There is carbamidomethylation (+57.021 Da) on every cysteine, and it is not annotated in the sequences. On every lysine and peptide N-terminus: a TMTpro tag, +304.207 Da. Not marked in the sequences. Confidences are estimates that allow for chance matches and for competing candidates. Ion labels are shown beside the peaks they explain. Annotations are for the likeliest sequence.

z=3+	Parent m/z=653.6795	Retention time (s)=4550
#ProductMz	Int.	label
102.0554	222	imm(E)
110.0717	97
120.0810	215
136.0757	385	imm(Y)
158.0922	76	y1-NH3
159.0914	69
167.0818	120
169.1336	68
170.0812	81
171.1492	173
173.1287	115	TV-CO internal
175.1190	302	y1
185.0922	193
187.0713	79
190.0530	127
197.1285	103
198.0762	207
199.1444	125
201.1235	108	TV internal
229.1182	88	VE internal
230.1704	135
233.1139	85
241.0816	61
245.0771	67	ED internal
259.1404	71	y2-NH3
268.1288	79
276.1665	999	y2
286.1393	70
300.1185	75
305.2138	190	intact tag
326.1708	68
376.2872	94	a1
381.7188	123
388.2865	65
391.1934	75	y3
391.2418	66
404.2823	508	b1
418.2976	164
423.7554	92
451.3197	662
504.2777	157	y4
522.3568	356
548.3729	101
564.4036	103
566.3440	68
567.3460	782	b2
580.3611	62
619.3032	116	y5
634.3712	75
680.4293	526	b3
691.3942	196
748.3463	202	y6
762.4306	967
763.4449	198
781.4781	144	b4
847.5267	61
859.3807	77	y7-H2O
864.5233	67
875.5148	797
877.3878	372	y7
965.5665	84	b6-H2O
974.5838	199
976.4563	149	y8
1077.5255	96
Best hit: VYLTTTVEEDLDTR [secure]
Formula: C79[13C]7H140N18[15N]2O31; Precursor error: -0.1 ppm; Explained intensity: 47%; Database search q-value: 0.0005

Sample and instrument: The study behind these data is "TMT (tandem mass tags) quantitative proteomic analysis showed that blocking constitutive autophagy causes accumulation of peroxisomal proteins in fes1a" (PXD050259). In terms of species, the sample is from Arabidopsis thaliana. Recorded for this sample: material: seedlings; medium: MS solid medium. Digested with trypsin. MS instrument: Q Exactive HF | fragmentation: HCD.